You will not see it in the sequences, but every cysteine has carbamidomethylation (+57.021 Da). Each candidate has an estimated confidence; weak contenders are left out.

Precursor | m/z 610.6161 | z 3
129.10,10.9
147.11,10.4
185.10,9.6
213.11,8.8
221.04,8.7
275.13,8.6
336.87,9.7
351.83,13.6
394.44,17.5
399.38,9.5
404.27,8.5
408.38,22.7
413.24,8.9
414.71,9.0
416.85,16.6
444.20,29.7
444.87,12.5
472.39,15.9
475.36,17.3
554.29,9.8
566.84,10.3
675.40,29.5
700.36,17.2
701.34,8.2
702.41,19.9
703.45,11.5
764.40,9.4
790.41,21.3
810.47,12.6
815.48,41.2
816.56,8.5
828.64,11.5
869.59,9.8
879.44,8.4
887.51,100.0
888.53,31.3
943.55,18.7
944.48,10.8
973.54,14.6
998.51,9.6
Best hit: DPM[Oxidation]REGLQPDAEAEGAK (confidence 0.99)
Formula: C74H120N22O30S
Calculated monoisotopic mass: 1828.8261 Da
Precursor error: +0.2 ppm
Share of listed intensity explained: 68%
Backbone bonds with an ion: 10 of 16
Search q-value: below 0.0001
Protein: Uncharacterized protein (TGME49_225020, S8G5Q1)
Residues: 376-392
Marked peaks:
887.51  y9
815.48  b7
888.53  y9 iso1
444.20  y9^2
675.40  y7
408.38  b7^2
790.41  y8
702.41  b6
943.55  b8
475.36  y5
472.39  b8^2
351.83  b6^2
703.45  b6 iso1
944.48  b8 iso1
147.11  y1
185.10  a2
998.51  y10-17
213.11  b2
275.13  y3
816.56  b7 iso1
404.27  y4

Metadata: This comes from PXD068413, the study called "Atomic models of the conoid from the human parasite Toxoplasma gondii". The sample material stems from Toxoplasma gondii. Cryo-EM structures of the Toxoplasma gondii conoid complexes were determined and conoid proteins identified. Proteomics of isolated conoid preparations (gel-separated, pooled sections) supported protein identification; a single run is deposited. The protein sample was treated with trypsin for digestion. Measurements were performed with Orbitrap Eclipse as the instrument. The fragment scans are low resolution (about ±0.5 m/z).